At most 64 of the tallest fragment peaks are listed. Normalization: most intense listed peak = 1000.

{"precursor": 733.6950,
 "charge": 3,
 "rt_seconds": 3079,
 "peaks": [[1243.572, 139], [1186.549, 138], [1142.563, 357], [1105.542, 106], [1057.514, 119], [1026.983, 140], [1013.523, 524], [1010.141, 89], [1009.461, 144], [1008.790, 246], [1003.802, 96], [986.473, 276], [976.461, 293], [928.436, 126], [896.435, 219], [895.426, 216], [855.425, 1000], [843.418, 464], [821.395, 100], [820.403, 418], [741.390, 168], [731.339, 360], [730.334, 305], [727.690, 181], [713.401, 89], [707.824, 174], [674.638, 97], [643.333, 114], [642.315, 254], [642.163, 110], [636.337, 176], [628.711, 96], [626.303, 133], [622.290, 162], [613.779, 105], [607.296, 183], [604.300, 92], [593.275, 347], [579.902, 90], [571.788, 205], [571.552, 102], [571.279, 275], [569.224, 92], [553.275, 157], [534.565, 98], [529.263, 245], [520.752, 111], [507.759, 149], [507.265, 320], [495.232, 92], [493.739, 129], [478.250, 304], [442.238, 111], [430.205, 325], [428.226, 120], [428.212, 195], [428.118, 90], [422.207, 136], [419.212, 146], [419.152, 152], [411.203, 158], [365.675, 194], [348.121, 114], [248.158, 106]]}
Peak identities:
  248.158 y_2 +TK
  478.250 y_4 +TE
  593.275 y_5 +D
  730.334 y_6 +H
  365.675 y_6 2+
  843.418 y_7 +I
  422.207 y_7 2+
  1013.523 y_9 +GI
  507.265 y_9 2+
  1142.563 y_10 +E
  571.788 y_10 2+
  607.296 y_11 2+ +A
  442.238 b_3 +[Carbamidomethyl]-ERV
  571.279 b_4 +E
  642.315 b_5 +A
  741.390 b_6 +V
  855.425 b_7 +N
  428.226 b_7 2+
  986.473 b_8 +M
  493.739 b_8 2+
  1057.514 b_9 +A
  529.263 b_9 2+
  1186.549 b_10 +E
  1243.572 b_11 +G
  622.290 b_11 2+
  976.461 b_17 2+
  1026.983 b_18 2+ +T
  553.275 b_4-H2O
  419.212 b_7-H2O 2+
  520.752 b_9-NH3 2+
  613.779 b_11-NH3 2+
  727.690 parent-H2O 3+
Suggested sequence: [Carbamidomethyl]-ERVEAVNMAEGIIHDTETK - speculative, 30%; or E[Carbamidomethyl]RVEAVNMAEGIIHDTETK - speculative, 20%
Same sequence; the site is what is uncertain.

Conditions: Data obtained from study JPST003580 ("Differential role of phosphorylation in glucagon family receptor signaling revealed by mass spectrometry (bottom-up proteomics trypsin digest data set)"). Material from Homo sapiens was analysed. Recorded for this sample: strain: FreeStyle 293-F; material: cells; treatment: GIP (1-42); dose: 1 µM; time: 10 min. Protease for the digest: trypsin.